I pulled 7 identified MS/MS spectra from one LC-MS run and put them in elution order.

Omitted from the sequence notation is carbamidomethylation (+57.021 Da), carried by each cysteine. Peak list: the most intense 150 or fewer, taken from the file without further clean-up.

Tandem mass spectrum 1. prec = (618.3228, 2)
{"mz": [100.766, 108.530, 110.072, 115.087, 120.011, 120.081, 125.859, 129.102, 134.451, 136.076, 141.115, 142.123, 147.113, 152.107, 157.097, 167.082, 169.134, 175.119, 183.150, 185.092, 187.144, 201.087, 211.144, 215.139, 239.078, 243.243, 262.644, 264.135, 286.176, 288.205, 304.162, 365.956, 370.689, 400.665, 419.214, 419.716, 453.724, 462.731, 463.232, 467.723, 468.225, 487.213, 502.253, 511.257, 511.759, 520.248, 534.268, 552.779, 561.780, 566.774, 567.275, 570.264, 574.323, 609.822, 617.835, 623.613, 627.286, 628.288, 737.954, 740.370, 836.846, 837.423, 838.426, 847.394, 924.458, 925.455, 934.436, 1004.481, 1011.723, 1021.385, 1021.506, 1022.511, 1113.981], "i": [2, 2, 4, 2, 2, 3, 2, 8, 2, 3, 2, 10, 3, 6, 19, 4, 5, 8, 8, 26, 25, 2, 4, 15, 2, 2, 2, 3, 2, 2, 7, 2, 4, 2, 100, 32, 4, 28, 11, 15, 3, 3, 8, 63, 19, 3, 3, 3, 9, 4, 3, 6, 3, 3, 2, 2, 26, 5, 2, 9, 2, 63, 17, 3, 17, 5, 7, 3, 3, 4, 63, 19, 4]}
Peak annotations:
175.119,y1
304.162,y2
570.264,y4
627.286,y5
740.370,y6
370.689,y6^2
837.423,y7
419.214,y7^2
924.458,y8
462.731,y8^2
1021.506,y9
511.257,y9^2
561.780,y10^2
215.139,b2
453.724,y8-H2O^2
1004.481,y9-NH3
502.253,y9-H2O^2
552.779,y10-H2O^2
187.144,a2
157.097,internal PS-CO
167.082,internal PS-H2O
183.150,internal PL-CO
185.092,internal PS
211.144,internal PL
534.268,internal PLGHE
110.072,immonium H
419.716,y7^2 isotope
463.232,y8^2 isotope
511.759,y9^2 isotope
628.288,y5 isotope
838.426,y7 isotope
925.455,y8 isotope
1022.511,y9 isotope
Putative IDs:
#1 LTPSPLGHEER, 99%

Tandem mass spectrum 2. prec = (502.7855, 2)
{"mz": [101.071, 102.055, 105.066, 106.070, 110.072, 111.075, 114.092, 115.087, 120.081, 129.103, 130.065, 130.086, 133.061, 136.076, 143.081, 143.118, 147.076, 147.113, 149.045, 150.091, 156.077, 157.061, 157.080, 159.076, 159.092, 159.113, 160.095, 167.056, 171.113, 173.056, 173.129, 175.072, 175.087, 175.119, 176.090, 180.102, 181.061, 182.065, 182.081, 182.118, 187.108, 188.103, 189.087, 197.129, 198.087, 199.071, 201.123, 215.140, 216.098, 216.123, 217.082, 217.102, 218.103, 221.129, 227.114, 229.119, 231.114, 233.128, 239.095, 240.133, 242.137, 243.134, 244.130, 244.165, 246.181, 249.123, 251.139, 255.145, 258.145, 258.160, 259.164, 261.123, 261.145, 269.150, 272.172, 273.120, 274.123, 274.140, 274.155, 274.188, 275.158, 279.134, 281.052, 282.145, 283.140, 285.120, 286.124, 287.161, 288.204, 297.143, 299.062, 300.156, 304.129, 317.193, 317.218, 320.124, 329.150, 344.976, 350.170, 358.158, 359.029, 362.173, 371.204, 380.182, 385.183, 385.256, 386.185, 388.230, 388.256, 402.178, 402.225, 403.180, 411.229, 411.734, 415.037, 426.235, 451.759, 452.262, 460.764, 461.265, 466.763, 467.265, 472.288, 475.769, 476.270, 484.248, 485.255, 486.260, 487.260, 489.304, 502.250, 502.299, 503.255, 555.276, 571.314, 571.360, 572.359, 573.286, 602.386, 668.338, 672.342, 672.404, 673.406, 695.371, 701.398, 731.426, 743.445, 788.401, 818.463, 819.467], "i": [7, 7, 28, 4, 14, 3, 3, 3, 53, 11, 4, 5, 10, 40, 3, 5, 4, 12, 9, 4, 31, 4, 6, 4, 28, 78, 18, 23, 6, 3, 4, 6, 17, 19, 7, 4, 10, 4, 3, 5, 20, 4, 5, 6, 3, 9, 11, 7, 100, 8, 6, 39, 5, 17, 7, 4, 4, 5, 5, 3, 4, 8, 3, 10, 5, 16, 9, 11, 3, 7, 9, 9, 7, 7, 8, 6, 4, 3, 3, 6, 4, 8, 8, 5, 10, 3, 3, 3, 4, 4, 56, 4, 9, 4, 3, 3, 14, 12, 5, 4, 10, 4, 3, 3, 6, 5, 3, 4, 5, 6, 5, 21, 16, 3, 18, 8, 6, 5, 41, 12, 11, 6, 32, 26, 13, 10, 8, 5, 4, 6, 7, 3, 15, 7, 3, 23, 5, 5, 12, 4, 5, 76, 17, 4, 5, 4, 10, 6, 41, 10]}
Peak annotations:
147.113,y1
246.181,y2
317.218,y3
388.256,y4
489.304,y5
602.386,y6
731.426,y7
818.463,y8
187.108,b2
274.140,b3
403.180,b4
129.103,y1-H2O
130.086,y1-NH3
159.113,a2
102.055,immonium E
819.467,y8 isotope
Putative IDs:
#1 SVSELTAAVK, 99%

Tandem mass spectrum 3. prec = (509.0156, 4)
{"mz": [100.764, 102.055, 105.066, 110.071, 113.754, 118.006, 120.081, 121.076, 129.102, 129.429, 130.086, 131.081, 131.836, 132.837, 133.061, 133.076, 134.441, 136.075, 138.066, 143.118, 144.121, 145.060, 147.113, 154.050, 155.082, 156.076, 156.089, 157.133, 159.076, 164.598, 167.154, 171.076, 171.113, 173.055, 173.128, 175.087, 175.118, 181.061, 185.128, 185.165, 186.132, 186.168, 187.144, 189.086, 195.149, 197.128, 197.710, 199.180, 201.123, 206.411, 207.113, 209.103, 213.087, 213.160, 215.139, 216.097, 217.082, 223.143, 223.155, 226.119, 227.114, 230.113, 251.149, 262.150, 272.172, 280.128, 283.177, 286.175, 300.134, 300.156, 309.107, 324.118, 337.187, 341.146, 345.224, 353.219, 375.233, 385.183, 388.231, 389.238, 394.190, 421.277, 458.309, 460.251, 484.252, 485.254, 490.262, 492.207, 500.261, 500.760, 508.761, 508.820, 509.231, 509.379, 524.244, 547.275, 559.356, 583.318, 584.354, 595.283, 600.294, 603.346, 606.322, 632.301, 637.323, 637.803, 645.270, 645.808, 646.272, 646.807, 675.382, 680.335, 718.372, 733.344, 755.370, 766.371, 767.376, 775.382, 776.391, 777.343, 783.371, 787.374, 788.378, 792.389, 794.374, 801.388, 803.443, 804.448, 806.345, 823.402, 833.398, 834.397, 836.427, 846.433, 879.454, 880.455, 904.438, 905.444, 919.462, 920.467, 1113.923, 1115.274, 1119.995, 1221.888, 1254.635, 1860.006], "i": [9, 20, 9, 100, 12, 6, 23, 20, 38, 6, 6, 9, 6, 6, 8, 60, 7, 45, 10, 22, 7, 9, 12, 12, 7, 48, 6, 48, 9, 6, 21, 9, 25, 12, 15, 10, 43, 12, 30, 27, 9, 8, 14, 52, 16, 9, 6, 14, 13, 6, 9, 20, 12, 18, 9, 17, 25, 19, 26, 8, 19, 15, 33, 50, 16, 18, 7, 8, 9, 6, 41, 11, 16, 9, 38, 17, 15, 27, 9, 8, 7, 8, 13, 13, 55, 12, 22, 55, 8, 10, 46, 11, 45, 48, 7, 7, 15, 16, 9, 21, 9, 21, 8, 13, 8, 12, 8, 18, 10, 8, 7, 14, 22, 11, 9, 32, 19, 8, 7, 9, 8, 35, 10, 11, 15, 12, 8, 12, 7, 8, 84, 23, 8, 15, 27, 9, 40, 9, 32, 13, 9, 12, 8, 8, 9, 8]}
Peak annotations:
175.118,y1
345.224,y3
458.309,y4
559.356,y5
209.103,b2
836.427,b8
595.283,b11^2
645.808,b12^2
110.071,immonium H
Putative IDs:
#1 HAGQDLTLHTDTPSTIAVR, 90%

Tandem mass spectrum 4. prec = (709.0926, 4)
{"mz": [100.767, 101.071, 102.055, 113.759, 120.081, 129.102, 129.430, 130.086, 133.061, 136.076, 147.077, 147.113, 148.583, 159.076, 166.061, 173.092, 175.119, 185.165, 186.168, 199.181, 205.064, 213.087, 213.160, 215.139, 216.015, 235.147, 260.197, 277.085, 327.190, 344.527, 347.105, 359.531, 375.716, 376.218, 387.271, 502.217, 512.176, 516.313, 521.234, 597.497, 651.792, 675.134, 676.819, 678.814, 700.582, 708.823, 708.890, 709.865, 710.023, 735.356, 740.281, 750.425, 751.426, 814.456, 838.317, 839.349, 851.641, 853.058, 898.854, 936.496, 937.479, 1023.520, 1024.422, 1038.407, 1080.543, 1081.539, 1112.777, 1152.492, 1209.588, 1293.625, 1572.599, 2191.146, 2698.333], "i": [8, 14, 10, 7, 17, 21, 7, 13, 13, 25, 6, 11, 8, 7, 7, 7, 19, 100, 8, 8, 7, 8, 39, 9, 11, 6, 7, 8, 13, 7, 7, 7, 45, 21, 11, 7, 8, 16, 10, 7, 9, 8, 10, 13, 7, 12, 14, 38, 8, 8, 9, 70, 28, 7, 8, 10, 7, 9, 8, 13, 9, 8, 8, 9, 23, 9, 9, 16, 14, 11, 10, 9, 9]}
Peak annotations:
175.119,y1
387.271,y3
516.313,y4
327.190,y5^2
750.425,y6
375.716,y6^2
936.496,y8
1023.520,y9
1080.543,y10
1209.588,y11
678.814,y12^2
735.356,y13^2
213.160,b2
185.165,a2
159.076,internal SA
213.087,internal DP
277.085,internal M(+15.99)E
101.071,immonium Q
102.055,immonium E
186.168,a2 isotope
376.218,y6^2 isotope
751.426,y6 isotope
1081.539,y10 isotope
Putative IDs:
#1 VLSDGDHVEVGQQLM(+15.99)EGSADPHEVLR, 90%

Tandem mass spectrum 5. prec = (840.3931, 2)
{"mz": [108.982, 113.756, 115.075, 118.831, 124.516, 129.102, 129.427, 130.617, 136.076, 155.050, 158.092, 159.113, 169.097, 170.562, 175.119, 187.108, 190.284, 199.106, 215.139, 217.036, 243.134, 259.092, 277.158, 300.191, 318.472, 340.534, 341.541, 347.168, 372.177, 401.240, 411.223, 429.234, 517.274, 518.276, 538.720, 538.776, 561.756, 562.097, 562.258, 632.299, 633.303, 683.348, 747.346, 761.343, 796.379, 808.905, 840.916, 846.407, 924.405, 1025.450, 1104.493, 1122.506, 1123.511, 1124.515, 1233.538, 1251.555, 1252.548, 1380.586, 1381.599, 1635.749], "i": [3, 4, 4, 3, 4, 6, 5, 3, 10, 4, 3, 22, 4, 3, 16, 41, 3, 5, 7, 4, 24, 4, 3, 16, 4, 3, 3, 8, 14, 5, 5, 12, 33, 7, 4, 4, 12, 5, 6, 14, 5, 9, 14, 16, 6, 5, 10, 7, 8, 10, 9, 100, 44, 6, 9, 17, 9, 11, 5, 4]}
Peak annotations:
175.119,y1
347.168,y3
517.274,y5
632.299,y6
761.343,y7
924.405,y8
1025.450,y9
1122.506,y10
561.756,y10^2
1251.555,y11
1380.586,y12
747.346,y13^2
187.108,b2
300.191,b3
429.234,b4
158.092,y1-NH3
1104.493,y10-H2O
1233.538,y11-H2O
169.097,b2-H2O
411.223,b4-H2O
159.113,a2
401.240,a4
199.106,internal PT
215.139,internal LE-CO
243.134,internal LE
259.092,internal EE
372.177,internal LEE
136.076,immonium Y
518.276,y5 isotope
562.258,y10^2 isotope
633.303,y6 isotope
1123.511,y10 isotope
1124.515,y10 2nd isotope
1252.548,y11 isotope
1381.599,y12 isotope
Putative IDs:
#1 SVLEEPTYEDGIGDR, 99%

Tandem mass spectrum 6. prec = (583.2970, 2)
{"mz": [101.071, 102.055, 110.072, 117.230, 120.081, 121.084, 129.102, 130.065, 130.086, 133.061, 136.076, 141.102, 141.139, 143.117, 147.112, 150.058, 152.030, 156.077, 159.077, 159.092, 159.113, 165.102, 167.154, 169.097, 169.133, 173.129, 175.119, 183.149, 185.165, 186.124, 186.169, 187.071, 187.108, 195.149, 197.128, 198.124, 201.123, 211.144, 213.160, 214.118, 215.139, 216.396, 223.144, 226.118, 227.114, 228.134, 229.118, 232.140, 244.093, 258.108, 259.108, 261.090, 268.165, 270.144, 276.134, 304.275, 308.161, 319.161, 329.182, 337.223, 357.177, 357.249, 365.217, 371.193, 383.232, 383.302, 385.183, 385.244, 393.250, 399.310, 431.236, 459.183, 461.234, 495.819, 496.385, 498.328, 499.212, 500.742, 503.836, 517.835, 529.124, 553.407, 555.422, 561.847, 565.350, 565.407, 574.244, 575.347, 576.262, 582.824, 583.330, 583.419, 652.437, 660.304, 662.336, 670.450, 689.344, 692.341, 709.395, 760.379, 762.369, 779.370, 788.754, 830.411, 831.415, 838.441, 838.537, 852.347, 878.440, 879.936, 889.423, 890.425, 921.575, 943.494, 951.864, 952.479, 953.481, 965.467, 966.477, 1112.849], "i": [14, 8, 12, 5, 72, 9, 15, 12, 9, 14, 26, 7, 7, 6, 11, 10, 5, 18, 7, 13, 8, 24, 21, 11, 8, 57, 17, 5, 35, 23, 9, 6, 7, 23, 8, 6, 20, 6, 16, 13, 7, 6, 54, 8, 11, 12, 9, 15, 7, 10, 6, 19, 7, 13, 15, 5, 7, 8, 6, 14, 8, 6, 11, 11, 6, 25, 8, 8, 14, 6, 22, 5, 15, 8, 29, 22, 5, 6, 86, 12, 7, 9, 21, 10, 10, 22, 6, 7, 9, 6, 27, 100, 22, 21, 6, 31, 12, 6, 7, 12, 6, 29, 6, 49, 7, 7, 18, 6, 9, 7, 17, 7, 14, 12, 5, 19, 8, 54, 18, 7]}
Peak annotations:
175.119,y1
232.140,y2
692.341,y6
779.370,y7
878.440,y8
965.467,y9
201.123,b2
270.144,b3-H2O
173.129,a2
966.477,y9 isotope
Putative IDs:
#1 TVSVSTLMDGR, 90%

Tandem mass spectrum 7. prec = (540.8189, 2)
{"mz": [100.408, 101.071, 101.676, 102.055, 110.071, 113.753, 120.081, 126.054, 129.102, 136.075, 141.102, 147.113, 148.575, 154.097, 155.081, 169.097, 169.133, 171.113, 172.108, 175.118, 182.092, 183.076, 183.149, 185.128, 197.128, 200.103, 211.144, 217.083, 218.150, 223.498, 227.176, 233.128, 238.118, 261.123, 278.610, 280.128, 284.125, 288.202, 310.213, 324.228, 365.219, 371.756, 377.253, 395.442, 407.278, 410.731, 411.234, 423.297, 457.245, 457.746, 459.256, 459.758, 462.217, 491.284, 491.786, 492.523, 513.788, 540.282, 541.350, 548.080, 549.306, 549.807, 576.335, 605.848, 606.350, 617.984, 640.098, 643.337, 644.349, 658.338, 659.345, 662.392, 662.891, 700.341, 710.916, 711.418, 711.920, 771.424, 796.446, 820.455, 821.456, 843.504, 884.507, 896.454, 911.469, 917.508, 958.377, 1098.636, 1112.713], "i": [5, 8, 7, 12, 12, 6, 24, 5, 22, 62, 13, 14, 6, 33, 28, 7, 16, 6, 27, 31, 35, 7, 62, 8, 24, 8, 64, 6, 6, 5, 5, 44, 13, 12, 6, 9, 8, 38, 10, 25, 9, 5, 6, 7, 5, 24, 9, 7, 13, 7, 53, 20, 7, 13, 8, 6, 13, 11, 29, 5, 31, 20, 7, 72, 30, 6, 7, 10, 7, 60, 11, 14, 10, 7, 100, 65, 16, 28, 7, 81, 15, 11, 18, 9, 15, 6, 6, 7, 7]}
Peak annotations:
147.113,y1
218.150,y2
462.217,y4
658.338,y6
771.424,y7
884.507,y8
491.284,y9^2
197.128,b2
310.213,b3
423.297,b4
129.102,y1-H2O
169.133,a2
102.055,immonium E
491.786,y9^2 isotope
659.345,y6 isotope
Putative IDs:
#1 VPLLPVDEAK, 90%

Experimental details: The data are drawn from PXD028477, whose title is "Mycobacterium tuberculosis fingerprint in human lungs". The study covers Homo sapiens and Mycobacterium tuberculosis H37Rv. EBC lyophilised; 35 µg protein in 5% SDS, TCEP/chloroacetamide, S-Trap trypsin digestion; nanoLC C18 50 cm, 60 min gradient, Q Exactive HF-X DDA top12 HCD; Mascot search against human and M. tuberculosis H37Rv. The peptides result from digestion with trypsin. For these measurements the instrument was Q Exactive HF-X.